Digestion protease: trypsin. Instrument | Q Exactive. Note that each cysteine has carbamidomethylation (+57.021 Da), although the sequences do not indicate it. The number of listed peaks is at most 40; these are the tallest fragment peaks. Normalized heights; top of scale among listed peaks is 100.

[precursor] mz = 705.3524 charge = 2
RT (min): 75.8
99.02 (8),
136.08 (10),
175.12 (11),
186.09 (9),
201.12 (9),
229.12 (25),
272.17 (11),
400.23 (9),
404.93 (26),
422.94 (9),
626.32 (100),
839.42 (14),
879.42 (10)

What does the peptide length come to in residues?
It contains 13 residues.

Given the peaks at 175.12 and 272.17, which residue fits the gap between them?
A difference of 97.05 is observed; it matches proline (P), residue mass 97.05.

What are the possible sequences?
IDVDQNVPEGAPR
Estimated confidence: 99%

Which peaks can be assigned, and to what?
  175.12 y1
  201.12 a2
  229.12 b2
  272.17 y2
  400.23 y4
  626.32 y6

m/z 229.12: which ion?
The ion b2 accounts for m/z 229.12: the first 2 residues (ID), charge 1+.